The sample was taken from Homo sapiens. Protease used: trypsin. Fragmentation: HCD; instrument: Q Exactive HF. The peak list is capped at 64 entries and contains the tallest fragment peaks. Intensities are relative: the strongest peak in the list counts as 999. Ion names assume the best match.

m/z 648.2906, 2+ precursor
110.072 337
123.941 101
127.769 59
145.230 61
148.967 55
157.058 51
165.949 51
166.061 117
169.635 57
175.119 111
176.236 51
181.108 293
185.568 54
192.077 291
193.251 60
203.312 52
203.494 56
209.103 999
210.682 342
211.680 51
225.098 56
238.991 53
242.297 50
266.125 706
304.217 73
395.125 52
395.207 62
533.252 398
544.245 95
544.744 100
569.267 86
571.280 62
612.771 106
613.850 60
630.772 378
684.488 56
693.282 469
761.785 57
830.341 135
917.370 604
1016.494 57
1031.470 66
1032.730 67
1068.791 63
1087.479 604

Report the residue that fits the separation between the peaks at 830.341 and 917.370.
Gap: 87.029 | Match: serine (S) | Residue mass: 87.032

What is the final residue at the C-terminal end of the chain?
The residue is arginine (R).

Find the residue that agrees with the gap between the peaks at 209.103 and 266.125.
The peaks are 57.022 apart, matching glycine (G) with residue mass 57.021.

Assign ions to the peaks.
175.119 y1+
533.252 y4+
693.282 y5+
830.341 y6+
917.370 y7+
1087.479 y9+
544.245 y9++
612.771 y10++
209.103 b2+
266.125 b3+
181.108 a2+
225.098 internal-SH
395.207 internal-HGIS
110.072 imm(H)
544.744 y9++ 13C

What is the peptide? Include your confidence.
AHGISHC(cam)PTC(cam)R (near certain)